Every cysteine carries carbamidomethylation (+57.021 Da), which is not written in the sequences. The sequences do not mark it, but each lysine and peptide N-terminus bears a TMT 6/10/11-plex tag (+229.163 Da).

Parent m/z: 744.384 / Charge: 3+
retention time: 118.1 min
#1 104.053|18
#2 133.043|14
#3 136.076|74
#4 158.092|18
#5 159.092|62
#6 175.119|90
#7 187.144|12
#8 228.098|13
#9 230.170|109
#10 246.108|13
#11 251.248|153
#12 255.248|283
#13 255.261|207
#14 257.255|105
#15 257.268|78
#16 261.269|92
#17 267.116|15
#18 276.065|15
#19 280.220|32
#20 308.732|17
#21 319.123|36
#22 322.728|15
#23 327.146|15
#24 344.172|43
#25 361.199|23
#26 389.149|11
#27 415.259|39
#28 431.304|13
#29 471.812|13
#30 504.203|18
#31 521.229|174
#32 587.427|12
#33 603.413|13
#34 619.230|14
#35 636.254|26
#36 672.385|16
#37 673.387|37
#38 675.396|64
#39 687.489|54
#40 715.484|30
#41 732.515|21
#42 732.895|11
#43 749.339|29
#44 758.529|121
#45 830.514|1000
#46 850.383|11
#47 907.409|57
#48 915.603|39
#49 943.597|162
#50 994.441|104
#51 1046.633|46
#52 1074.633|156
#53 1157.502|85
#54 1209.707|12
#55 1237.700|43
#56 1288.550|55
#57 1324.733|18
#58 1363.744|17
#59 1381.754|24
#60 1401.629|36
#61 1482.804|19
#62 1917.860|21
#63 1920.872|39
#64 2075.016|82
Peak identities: 104.053 imm. M; 133.043 imm. C(cam); 136.076 imm. Y; 158.092 y1-NH3; 159.092 imm. W; 175.119 y1; 228.098 int(SGT-H2O); 230.170 intact tag; 246.108 int(SGT); 276.065 int(DC); 322.728 b2^2+; 344.172 y2-NH3; 361.199 y2; 389.149 int(LDC); 504.203 y3-NH3; 521.229 y3; 587.427 b1; 619.230 y4-NH3; 636.254 y4; 687.489 a3; 715.484 b3; 732.895 b10-H2O^2+; 749.339 y5; 830.514 b4; 850.383 y6; 907.409 y7; 915.603 a5; 943.597 b5; 994.441 y8; 1074.633 b6; 1157.502 y9; 1209.707 a7; 1237.700 b7; 1288.550 y10; 1324.733 b8; 1363.744 b9-H2O; 1381.754 b9; 1401.629 y11; 1482.804 b10
Possible peptides: {"KGADIMYSGTLDCWR": "50%", "KGADIMYSGTIDCWR": "50%"}
Neutral mass: 2230.130 Da

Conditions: Sample: Cyprinodon variegatus. Experimental condition: run type: fraction series; material: liver; sex: male; TMT mix: 5 ethinyl estradiol 100 ng/L pools and 5 solvent control (DMSO) pools; time: 7 days exposure. The digest was prepared with trypsin. Instrument = LTQ Orbitrap Elite.